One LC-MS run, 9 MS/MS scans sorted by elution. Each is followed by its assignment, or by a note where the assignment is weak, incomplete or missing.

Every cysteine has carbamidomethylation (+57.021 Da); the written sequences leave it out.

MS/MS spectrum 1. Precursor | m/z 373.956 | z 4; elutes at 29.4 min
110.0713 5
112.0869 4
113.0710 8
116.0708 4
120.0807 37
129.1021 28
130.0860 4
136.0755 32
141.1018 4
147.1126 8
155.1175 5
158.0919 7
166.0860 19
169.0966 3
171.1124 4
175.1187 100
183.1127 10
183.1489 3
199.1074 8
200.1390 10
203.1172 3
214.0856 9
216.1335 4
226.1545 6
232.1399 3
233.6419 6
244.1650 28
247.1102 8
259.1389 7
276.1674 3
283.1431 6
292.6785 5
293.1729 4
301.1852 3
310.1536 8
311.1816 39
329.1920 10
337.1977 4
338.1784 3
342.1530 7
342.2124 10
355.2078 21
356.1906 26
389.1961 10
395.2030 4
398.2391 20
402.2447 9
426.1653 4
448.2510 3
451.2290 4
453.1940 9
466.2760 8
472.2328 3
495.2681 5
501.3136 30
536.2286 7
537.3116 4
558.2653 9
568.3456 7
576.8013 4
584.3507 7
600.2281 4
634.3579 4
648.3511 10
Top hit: INLYTDKDTGKPK (0.50); else FRTLYHNLFGPK (0.10); else other (0.40)
More than one peptide fits the precursor and some of the fragments.
Measured neutral mass: 1491.795 Da
Assigned peaks (first sequence):
110.0713 5 n/a
112.0869 4 n/a
113.0710 8 n/a
116.0708 4 n/a
120.0807 37 n/a
129.1021 28 y1-18
130.0860 4 y1-17
136.0755 32 imm. Y
141.1018 4 n/a
147.1126 8 y1
155.1175 5 n/a
158.0919 7 n/a
166.0860 19 n/a
169.0966 3 n/a
171.1124 4 n/a
175.1187 100 n/a
183.1127 10 n/a
183.1489 3 n/a
199.1074 8 n/a
200.1390 10 a2
203.1172 3 n/a
214.0856 9 n/a
216.1335 4 n/a
226.1545 6 y2-18
232.1399 3 n/a
233.6419 6 n/a
244.1650 28 y2
247.1102 8 n/a
259.1389 7 n/a
276.1674 3 n/a
283.1431 6 n/a
292.6785 5 n/a
293.1729 4 n/a
301.1852 3 n/a
310.1536 8 n/a
311.1816 39 n/a
329.1920 10 n/a
337.1977 4 n/a
338.1784 3 n/a
342.1530 7 n/a
342.2124 10 n/a
355.2078 21 n/a
356.1906 26 n/a
389.1961 10 n/a
395.2030 4 n/a
398.2391 20 n/a
402.2447 9 n/a
426.1653 4 n/a
448.2510 3 n/a
451.2290 4 n/a
453.1940 9 n/a
466.2760 8 n/a
472.2328 3 n/a
495.2681 5 y9(2+)
501.3136 30 n/a
536.2286 7 n/a
537.3116 4 n/a
558.2653 9 n/a
568.3456 7 n/a
576.8013 4 y10(2+)
584.3507 7 n/a
600.2281 4 n/a
634.3579 4 n/a
648.3511 10 n/a

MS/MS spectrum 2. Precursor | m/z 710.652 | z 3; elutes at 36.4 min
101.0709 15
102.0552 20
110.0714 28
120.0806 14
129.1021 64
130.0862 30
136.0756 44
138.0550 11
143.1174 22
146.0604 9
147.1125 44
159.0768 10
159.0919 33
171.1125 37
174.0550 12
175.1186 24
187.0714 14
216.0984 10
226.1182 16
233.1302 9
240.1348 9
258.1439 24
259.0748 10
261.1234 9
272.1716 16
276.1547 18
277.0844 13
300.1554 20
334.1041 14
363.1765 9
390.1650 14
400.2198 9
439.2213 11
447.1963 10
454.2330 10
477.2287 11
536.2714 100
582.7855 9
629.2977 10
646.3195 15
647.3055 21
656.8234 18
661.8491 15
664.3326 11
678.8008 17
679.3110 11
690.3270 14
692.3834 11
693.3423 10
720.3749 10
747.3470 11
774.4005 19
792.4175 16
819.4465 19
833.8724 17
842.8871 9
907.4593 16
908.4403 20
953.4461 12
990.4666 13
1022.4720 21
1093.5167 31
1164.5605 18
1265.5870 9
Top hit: LGEM[Oxidation]W[Trp->Kynurenin]NNTAADDKQPYEK (0.90)
Taxon: Homo sapiens
Measured neutral mass: 2128.934 Da
Assigned peaks:
101.0709 15 imm. Q
102.0552 20 imm. E
110.0714 28 n/a
120.0806 14 n/a
129.1021 64 y1-18
130.0862 30 y1-17
136.0756 44 imm. Y
138.0550 11 n/a
143.1174 22 a2
146.0604 9 n/a
147.1125 44 y1
159.0768 10 internal GE-28
159.0919 33 imm. W
171.1125 37 b2
174.0550 12 n/a
175.1186 24 n/a
187.0714 14 internal GE
216.0984 10 internal NT
226.1182 16 internal QP
233.1302 9 internal PY-28
240.1348 9 n/a
258.1439 24 y2-18
259.0748 10 internal EM[Oxidation]-18
261.1234 9 internal PY
272.1716 16 n/a
276.1547 18 y2
277.0844 13 internal EM[Oxidation]
300.1554 20 b3
334.1041 14 internal GEM[Oxidation]
363.1765 9 n/a
390.1650 14 internal PYE
400.2198 9 n/a
439.2213 11 y3
447.1963 10 b4
454.2330 10 y7(2+)
477.2287 11 n/a
536.2714 100 y4
582.7855 9 y10(2+)
629.2977 10 n/a
646.3195 15 y5-18
647.3055 21 y5-17
656.8234 18 n/a
661.8491 15 n/a
664.3326 11 y5
678.8008 17 n/a
679.3110 11 n/a
690.3270 14 y12(2+)
692.3834 11 n/a
693.3423 10 n/a
720.3749 10 n/a
747.3470 11 y13(2+)
774.4005 19 y6-18
792.4175 16 y6
819.4465 19 n/a
833.8724 17 y14-17(2+)
842.8871 9 n/a
907.4593 16 y7
908.4403 20 n/a
953.4461 12 n/a
990.4666 13 n/a
1022.4720 21 y8
1093.5167 31 y9
1164.5605 18 y10
1265.5870 9 y11

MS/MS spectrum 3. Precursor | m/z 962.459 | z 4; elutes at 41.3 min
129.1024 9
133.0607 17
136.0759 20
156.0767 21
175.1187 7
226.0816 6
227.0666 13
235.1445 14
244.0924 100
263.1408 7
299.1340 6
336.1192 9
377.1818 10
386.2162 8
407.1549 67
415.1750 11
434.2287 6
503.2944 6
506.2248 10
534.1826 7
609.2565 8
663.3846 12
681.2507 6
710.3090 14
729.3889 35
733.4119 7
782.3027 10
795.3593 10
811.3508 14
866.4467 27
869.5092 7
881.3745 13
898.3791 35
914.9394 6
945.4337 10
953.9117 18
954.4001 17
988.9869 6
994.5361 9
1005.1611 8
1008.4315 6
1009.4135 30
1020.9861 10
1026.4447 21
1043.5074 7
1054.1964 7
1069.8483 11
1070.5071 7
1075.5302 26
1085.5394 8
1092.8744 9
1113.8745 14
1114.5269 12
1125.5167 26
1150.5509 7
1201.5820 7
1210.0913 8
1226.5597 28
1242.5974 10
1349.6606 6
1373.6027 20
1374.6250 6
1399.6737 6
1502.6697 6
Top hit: DQYVNPNSQTTLGQEKPSEQEM[Oxidation]SEIKHPETINR selected as M+3 (0.70); else DQYVNPNSQTTLGQ[Deamidated]EKPSEQEM[Oxidation]SEIKHPETINR selected as M+2 (0.10); else DQYVNPN[Deamidated]SQTTLGQEKPSEQEM[Oxidation]SEIKHPETINR selected as M+2 (0.05); else other (0.15)
A deamidated peptide is hard to tell from a heavier isotope of the unmodified one.
Measured neutral mass: 3845.807 Da (M+3 peak)
Assigned peaks (first sequence):
129.1024 9 n/a
133.0607 17 n/a
136.0759 20 imm. Y
156.0767 21 n/a
175.1187 7 y1
226.0816 6 b2-18
227.0666 13 b2-17
235.1445 14 n/a
244.0924 100 b2
263.1408 7 n/a
299.1340 6 internal PNS
336.1192 9 n/a
377.1818 10 internal YVN
386.2162 8 n/a
407.1549 67 b3
415.1750 11 n/a
434.2287 6 n/a
503.2944 6 y4
506.2248 10 b4
534.1826 7 internal EQEM[Oxidation]
609.2565 8 n/a
663.3846 12 n/a
681.2507 6 n/a
710.3090 14 n/a
729.3889 35 y6
733.4119 7 n/a
782.3027 10 n/a
795.3593 10 n/a
811.3508 14 n/a
866.4467 27 y7
869.5092 7 n/a
881.3745 13 n/a
898.3791 35 n/a
914.9394 6 n/a
945.4337 10 n/a
953.9117 18 n/a
954.4001 17 n/a
988.9869 6 y17-64(2+)
994.5361 9 y8
1005.1611 8 y26(3+)
1008.4315 6 n/a
1009.4135 30 n/a
1020.9861 10 y17(2+)
1026.4447 21 n/a
1043.5074 7 n/a
1054.1964 7 n/a
1069.8483 11 n/a
1070.5071 7 n/a
1075.5302 26 y28(3+)
1085.5394 8 n/a
1092.8744 9 n/a
1113.8745 14 n/a
1114.5269 12 n/a
1125.5167 26 n/a
1150.5509 7 n/a
1201.5820 7 n/a
1210.0913 8 n/a
1226.5597 28 n/a
1242.5974 10 n/a
1349.6606 6 n/a
1373.6027 20 n/a
1374.6250 6 n/a
1399.6737 6 y24(2+)
1502.6697 6 n/a

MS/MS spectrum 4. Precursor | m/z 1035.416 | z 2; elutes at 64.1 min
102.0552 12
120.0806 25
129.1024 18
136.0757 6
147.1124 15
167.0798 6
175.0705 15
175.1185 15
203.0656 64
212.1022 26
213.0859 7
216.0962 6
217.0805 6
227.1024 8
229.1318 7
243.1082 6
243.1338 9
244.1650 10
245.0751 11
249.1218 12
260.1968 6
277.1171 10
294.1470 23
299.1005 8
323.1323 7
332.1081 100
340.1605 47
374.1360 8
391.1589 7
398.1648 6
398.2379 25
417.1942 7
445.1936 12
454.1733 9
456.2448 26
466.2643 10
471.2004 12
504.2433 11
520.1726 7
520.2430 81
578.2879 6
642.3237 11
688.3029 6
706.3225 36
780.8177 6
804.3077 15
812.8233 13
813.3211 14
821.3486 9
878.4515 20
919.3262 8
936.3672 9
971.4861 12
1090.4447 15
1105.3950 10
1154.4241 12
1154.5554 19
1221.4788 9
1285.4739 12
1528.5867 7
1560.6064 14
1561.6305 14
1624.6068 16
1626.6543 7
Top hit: SDELPNQMSMDDWPEM[Oxidation]K selected as M+1 (0.60); else SDELPN[Deamidated]QMSMDDWPEM[Oxidation]K (0.30); else SDELPNQ[Deamidated]MSMDDWPEM[Oxidation]K (0.10)
A deamidated peptide is hard to tell from a heavier isotope of the unmodified one.
Taxon: Homo sapiens
Measured neutral mass: 2068.817 Da (M+1 peak)
Assigned peaks (first sequence):
102.0552 12 imm. E
120.0806 25 n/a
129.1024 18 y1-18
136.0757 6 n/a
147.1124 15 y1
167.0798 6 n/a
175.0705 15 a2
175.1185 15 n/a
203.0656 64 b2
212.1022 26 internal PN
213.0859 7 n/a
216.0962 6 n/a
217.0805 6 internal DE-28
227.1024 8 internal PE
229.1318 7 n/a
243.1082 6 internal NQ
243.1338 9 internal EL
244.1650 10 n/a
245.0751 11 internal DE
249.1218 12 n/a
260.1968 6 n/a
277.1171 10 y2-17
294.1470 23 y2
299.1005 8 n/a
323.1323 7 n/a
332.1081 100 b3
340.1605 47 internal PNQ
374.1360 8 internal PEM[Oxidation]
391.1589 7 n/a
398.1648 6 n/a
398.2379 25 n/a
417.1942 7 a4
445.1936 12 b4
454.1733 9 n/a
456.2448 26 y4-64
466.2643 10 n/a
471.2004 12 internal PNQM
504.2433 11 n/a
520.1726 7 n/a
520.2430 81 y4
578.2879 6 n/a
642.3237 11 y5-64
688.3029 6 n/a
706.3225 36 y5
780.8177 6 n/a
804.3077 15 n/a
812.8233 13 y13(2+)
813.3211 14 y13(2+) M+1
821.3486 9 y6
878.4515 20 n/a
919.3262 8 n/a
936.3672 9 y7
971.4861 12 n/a
1090.4447 15 y9-64
1105.3950 10 n/a
1154.4241 12 n/a
1154.5554 19 n/a
1221.4788 9 n/a
1285.4739 12 n/a
1528.5867 7 n/a
1560.6064 14 n/a
1561.6305 14 n/a
1624.6068 16 n/a
1626.6543 7 n/a

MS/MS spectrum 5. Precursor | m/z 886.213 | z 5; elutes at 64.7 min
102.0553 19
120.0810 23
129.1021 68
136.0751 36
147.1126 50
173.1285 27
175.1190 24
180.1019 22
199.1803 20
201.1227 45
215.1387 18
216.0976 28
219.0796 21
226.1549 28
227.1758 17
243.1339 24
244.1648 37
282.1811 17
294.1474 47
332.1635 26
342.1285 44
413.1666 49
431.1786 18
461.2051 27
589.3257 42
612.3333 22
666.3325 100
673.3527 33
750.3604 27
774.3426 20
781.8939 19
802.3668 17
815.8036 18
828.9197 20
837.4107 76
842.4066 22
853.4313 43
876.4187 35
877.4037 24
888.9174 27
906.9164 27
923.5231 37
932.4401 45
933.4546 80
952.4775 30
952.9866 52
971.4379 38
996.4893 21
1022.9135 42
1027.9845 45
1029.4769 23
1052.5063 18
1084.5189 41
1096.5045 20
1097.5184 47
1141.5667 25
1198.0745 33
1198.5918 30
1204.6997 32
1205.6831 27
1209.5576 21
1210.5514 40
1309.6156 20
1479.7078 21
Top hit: LSSQFENSVYKGDDDDEDVIILEENSTPKPAVDHDIDM[Oxidation]K selected as M+3 (0.90)
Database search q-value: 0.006
Taxon: Homo sapiens
Measured neutral mass: 4426.029 Da (M+3 peak)
Assigned peaks:
102.0553 19 imm. E
120.0810 23 imm. F
129.1021 68 y1-18
136.0751 36 imm. Y
147.1126 50 y1
173.1285 27 a2
175.1190 24 n/a
180.1019 22 n/a
199.1803 20 n/a
201.1227 45 b2
215.1387 18 n/a
216.0976 28 n/a
219.0796 21 n/a
226.1549 28 n/a
227.1758 17 n/a
243.1339 24 n/a
244.1648 37 n/a
282.1811 17 n/a
294.1474 47 y2
332.1635 26 n/a
342.1285 44 n/a
413.1666 49 n/a
431.1786 18 n/a
461.2051 27 n/a
589.3257 42 n/a
612.3333 22 n/a
666.3325 100 n/a
673.3527 33 n/a
750.3604 27 n/a
774.3426 20 y6
781.8939 19 n/a
802.3668 17 n/a
815.8036 18 n/a
828.9197 20 n/a
837.4107 76 n/a
842.4066 22 y15(2+)
853.4313 43 n/a
876.4187 35 n/a
877.4037 24 n/a
888.9174 27 n/a
906.9164 27 y16(2+)
923.5231 37 n/a
932.4401 45 n/a
933.4546 80 n/a
952.4775 30 n/a
952.9866 52 n/a
971.4379 38 y17(2+)
996.4893 21 n/a
1022.9135 42 b18(2+)
1027.9845 45 y18(2+)
1029.4769 23 n/a
1052.5063 18 n/a
1084.5189 41 y19(2+)
1096.5045 20 n/a
1097.5184 47 n/a
1141.5667 25 n/a
1198.0745 33 n/a
1198.5918 30 n/a
1204.6997 32 n/a
1205.6831 27 n/a
1209.5576 21 n/a
1210.5514 40 n/a
1309.6156 20 n/a
1479.7078 21 n/a

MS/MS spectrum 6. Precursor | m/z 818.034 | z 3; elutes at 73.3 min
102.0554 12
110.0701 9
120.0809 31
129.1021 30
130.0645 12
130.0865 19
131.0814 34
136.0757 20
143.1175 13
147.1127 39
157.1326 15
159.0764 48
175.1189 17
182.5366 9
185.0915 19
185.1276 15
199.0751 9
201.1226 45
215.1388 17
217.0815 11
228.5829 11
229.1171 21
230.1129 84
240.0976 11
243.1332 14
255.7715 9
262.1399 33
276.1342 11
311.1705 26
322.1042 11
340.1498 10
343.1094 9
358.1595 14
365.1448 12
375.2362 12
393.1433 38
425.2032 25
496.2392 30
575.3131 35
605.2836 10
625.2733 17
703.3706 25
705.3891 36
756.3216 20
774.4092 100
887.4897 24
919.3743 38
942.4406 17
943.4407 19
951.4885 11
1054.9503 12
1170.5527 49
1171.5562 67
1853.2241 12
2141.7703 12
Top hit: SAALEEVLDKDDM[Oxidation]VYMEAYDK selected as M+1 (0.99)
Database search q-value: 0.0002
Taxon: Homo sapiens
Measured neutral mass: 2451.080 Da (M+1 peak)
Assigned peaks:
102.0554 12 imm. E
110.0701 9 n/a
120.0809 31 n/a
129.1021 30 y1-18
130.0645 12 n/a
130.0865 19 y1-17
131.0814 34 a2
136.0757 20 imm. Y
143.1175 13 n/a
147.1127 39 y1
157.1326 15 n/a
159.0764 48 b2
175.1189 17 n/a
182.5366 9 n/a
185.0915 19 n/a
185.1276 15 n/a
199.0751 9 n/a
201.1226 45 n/a
215.1388 17 n/a
217.0815 11 n/a
228.5829 11 n/a
229.1171 21 n/a
230.1129 84 b3
240.0976 11 n/a
243.1332 14 n/a
255.7715 9 n/a
262.1399 33 y2
276.1342 11 n/a
311.1705 26 n/a
322.1042 11 n/a
340.1498 10 internal EEV-18
343.1094 9 n/a
358.1595 14 internal EEV
365.1448 12 n/a
375.2362 12 n/a
393.1433 38 n/a
425.2032 25 y3
496.2392 30 y4
575.3131 35 n/a
605.2836 10 n/a
625.2733 17 y5
703.3706 25 n/a
705.3891 36 n/a
756.3216 20 y6
774.4092 100 n/a
887.4897 24 n/a
919.3743 38 y7
942.4406 17 n/a
943.4407 19 n/a
951.4885 11 n/a
1054.9503 12 y17(2+)
1170.5527 49 n/a
1171.5562 67 n/a
1853.2241 12 n/a
2141.7703 12 n/a

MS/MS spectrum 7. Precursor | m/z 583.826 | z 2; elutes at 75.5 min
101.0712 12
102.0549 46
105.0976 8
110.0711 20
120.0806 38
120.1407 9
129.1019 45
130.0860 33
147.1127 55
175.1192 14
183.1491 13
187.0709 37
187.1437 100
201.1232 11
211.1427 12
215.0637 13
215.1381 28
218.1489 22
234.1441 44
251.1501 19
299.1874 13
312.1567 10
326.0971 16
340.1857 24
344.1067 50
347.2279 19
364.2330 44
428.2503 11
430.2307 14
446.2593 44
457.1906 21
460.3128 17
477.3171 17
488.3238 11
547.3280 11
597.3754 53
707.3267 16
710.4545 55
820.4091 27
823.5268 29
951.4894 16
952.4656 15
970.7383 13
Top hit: [Formyl]-EGEIIHLISK (0.85); else other (0.15)
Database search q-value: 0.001
Taxon: Homo sapiens
Measured neutral mass: 1165.637 Da
Assigned peaks:
101.0712 12 n/a
102.0549 46 imm. E
105.0976 8 n/a
110.0711 20 imm. H
120.0806 38 n/a
120.1407 9 n/a
129.1019 45 y1-18
130.0860 33 y1-17
147.1127 55 y1
175.1192 14 n/a
183.1491 13 n/a
187.0709 37 a2
187.1437 100 n/a
201.1232 11 internal IS
211.1427 12 n/a
215.0637 13 b2
215.1381 28 n/a
218.1489 22 n/a
234.1441 44 y2
251.1501 19 internal IH
299.1874 13 y5(2+)
312.1567 10 n/a
326.0971 16 b3-18
340.1857 24 n/a
344.1067 50 b3
347.2279 19 y3
364.2330 44 internal IIH
428.2503 11 n/a
430.2307 14 n/a
446.2593 44 n/a
457.1906 21 b4
460.3128 17 y4
477.3171 17 internal IIHL
488.3238 11 n/a
547.3280 11 n/a
597.3754 53 y5
707.3267 16 b6
710.4545 55 y6
820.4091 27 b7
823.5268 29 y7
951.4894 16 n/a
952.4656 15 n/a
970.7383 13 n/a

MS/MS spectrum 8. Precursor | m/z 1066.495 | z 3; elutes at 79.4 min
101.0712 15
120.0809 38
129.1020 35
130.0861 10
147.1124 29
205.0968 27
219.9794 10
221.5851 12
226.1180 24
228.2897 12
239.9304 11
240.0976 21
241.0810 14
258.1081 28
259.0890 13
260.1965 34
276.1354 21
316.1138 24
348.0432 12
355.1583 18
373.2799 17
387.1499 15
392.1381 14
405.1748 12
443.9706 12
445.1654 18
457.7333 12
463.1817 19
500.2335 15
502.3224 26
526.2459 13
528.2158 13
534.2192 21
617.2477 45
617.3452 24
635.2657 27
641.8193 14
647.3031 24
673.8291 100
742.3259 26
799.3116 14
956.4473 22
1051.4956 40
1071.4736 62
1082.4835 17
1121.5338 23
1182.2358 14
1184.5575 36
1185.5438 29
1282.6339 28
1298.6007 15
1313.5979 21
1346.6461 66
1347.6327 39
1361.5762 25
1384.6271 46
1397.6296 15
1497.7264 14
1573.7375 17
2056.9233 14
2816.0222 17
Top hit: FGAEELFKEPEGEEQEPQEM[Oxidation]DIDEILK selected as M+2 (0.98)
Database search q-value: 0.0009
Taxon: Homo sapiens
Measured neutral mass: 3196.463 Da (M+2 peak)
Assigned peaks:
101.0712 15 imm. Q
120.0809 38 imm. F
129.1020 35 y1-18
130.0861 10 y1-17
147.1124 29 y1
205.0968 27 b2
219.9794 10 n/a
221.5851 12 n/a
226.1180 24 n/a
228.2897 12 n/a
239.9304 11 n/a
240.0976 21 internal GAE-18
241.0810 14 n/a
258.1081 28 internal GAE
259.0890 13 n/a
260.1965 34 y2
276.1354 21 b3
316.1138 24 internal EGE
348.0432 12 n/a
355.1583 18 internal QEP
373.2799 17 y3
387.1499 15 internal EEQ
392.1381 14 n/a
405.1748 12 b4
443.9706 12 n/a
445.1654 18 n/a
457.7333 12 n/a
463.1817 19 n/a
500.2335 15 n/a
502.3224 26 y4
526.2459 13 n/a
528.2158 13 n/a
534.2192 21 b5
617.2477 45 n/a
617.3452 24 y5
635.2657 27 n/a
641.8193 14 n/a
647.3031 24 b6
673.8291 100 y11(2+)
742.3259 26 n/a
799.3116 14 n/a
956.4473 22 n/a
1051.4956 40 b9
1071.4736 62 n/a
1082.4835 17 n/a
1121.5338 23 y9
1182.2358 14 n/a
1184.5575 36 n/a
1185.5438 29 n/a
1282.6339 28 n/a
1298.6007 15 n/a
1313.5979 21 n/a
1346.6461 66 y11
1347.6327 39 n/a
1361.5762 25 n/a
1384.6271 46 n/a
1397.6296 15 n/a
1497.7264 14 n/a
1573.7375 17 n/a
2056.9233 14 b18-18
2816.0222 17 n/a

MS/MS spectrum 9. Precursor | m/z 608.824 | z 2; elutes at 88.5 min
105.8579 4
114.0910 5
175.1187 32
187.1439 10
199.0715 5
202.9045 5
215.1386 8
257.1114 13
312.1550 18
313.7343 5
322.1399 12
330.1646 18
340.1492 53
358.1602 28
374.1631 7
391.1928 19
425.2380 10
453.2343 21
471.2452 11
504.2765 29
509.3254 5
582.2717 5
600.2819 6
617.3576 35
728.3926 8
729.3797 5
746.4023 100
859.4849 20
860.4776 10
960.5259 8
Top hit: [Formyl]-IDTIEIITDR (0.90)
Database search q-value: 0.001
Taxon: Homo sapiens
Measured neutral mass: 1215.633 Da
Assigned peaks:
105.8579 4 n/a
114.0910 5 a1
175.1187 32 y1
187.1439 10 internal TI-28
199.0715 5 n/a
202.9045 5 n/a
215.1386 8 internal TI
257.1114 13 b2
312.1550 18 n/a
313.7343 5 n/a
322.1399 12 n/a
330.1646 18 a3
340.1492 53 b3-18
358.1602 28 b3
374.1631 7 y3-17
391.1928 19 y3
425.2380 10 n/a
453.2343 21 b4-18
471.2452 11 b4
504.2765 29 y4
509.3254 5 n/a
582.2717 5 b5-18
600.2819 6 b5
617.3576 35 y5
728.3926 8 y6-18
729.3797 5 y6-17
746.4023 100 y6
859.4849 20 y7
860.4776 10 n/a
960.5259 8 y8

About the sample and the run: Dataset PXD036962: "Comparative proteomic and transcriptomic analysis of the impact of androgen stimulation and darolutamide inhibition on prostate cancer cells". This sample is of Homo sapiens origin. Proteolytic enzyme: trypsin. MS2 spectra: HCD, acquired on Q Exactive Plus.